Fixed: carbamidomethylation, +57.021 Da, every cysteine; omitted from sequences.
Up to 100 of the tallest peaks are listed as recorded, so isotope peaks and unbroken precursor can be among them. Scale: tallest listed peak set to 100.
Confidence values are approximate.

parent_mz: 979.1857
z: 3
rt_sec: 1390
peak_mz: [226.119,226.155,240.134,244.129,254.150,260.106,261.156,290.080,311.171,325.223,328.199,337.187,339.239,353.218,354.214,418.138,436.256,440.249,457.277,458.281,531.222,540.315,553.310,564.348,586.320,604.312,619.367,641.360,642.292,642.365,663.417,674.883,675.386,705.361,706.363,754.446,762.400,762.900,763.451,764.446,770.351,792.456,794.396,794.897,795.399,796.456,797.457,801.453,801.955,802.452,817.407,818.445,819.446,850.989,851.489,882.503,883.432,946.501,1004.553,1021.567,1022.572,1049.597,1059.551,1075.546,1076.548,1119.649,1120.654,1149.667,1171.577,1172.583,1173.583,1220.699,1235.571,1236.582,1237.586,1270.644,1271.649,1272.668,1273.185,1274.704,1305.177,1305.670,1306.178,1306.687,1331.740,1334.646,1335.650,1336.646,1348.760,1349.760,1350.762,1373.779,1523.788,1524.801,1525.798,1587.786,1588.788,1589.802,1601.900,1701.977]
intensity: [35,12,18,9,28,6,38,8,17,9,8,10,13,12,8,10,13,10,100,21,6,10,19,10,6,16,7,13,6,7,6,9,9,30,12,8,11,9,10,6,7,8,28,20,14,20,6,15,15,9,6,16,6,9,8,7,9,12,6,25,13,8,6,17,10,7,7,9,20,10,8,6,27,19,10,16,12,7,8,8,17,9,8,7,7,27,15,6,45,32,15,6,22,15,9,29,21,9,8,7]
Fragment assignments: y2 = 261.156 | y4 = 457.277 | y5 = 604.312 | y6 = 705.361 | y7 = 818.445 | y8 = 946.501 | y9 = 1075.546 | y10 = 1235.571 | y11 = 1334.646 | y14 = 1587.786 | y14++ = 794.396 | b3 = 328.199 | b5 = 553.310 | b7 = 763.451 | b10 = 1119.649 | b11 = 1220.699 | b12 = 1348.760 | b12++ = 674.883 | b15 = 1601.900 | b15++ = 801.453 | b16++ = 850.989 | b19++ = 1059.551 | y2-NH3 = 244.129 | y4-NH3 = 440.249 | y5-CH4SO = 540.315 | y6-CH4SO = 641.360 | y7-CH4SO = 754.446 | y8-CH4SO = 882.503 | y10-CH4SO = 1171.577 | y11-CH4SO = 1270.644 | y14-CH4SO = 1523.788 | y14-CH4SO++ = 762.400 | b3-NH3 = 311.171 | b12-NH3 = 1331.740 | b15-H2O++ = 792.456 | internal PQ = 226.119 | internal KP = 226.155 | internal PGV = 254.150 | internal VC = 260.106 | internal CE = 290.080 | internal PIK = 339.239 | internal PGVV = 353.218 | internal QKP = 354.214 | internal CEQ = 418.138 | internal PQPI = 436.256 | internal CEQI = 531.222 | internal PQPIK = 564.348 | internal PGVVCE = 642.292 | internal PQPIKV = 663.417 | y4 iso1 = 458.281 | y6-CH4SO iso1 = 642.365 | b12++ iso1 = 675.386 | y6 iso1 = 706.363 | y14-CH4SO++ iso1 = 762.900 | y14++ iso1 = 794.897 | y14++ iso2 = 795.399 | b15++ iso1 = 801.955 | b15++ iso2 = 802.452 | y7 iso1 = 819.446 | b16++ iso1 = 851.489 | y9 iso1 = 1076.548 | b10 iso1 = 1120.654 | y10-CH4SO iso1 = 1172.583 | y10-CH4SO iso2 = 1173.583 | y10 iso1 = 1236.582 | y10 iso2 = 1237.586 | y11-CH4SO iso1 = 1271.649 | y11 iso1 = 1335.650 | y11 iso2 = 1336.646 | b12 iso1 = 1349.760 | b12 iso2 = 1350.762 | y14-CH4SO iso1 = 1524.801 | y14-CH4SO iso2 = 1525.798 | y14 iso1 = 1588.788 | y14 iso2 = 1589.802
Best hit: AQKPQPIKVETQPGVVCEQITM[Oxidation]PVNK (99%)
Monoisotopic mass: 2934.5307 Da | Error: +1.6 ppm | Bond coverage: 15 of 25 | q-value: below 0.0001 | Protein: Histidinol dehydrogenase (hisD, B6EJ88) | Species: Aliivibrio salmonicida

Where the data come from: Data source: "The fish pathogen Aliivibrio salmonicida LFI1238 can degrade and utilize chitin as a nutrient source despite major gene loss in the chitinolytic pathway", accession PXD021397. This sample is of Aliivibrio salmonicida LFI1238 origin. Conditions of this sample: strain: LFI1238; medium: minimal medium with 1% beta-chitin as sole carbon source; time: mid-exponential phase. Proteins were cut into peptides with trypsin. Acquired on Q Exactive with HCD.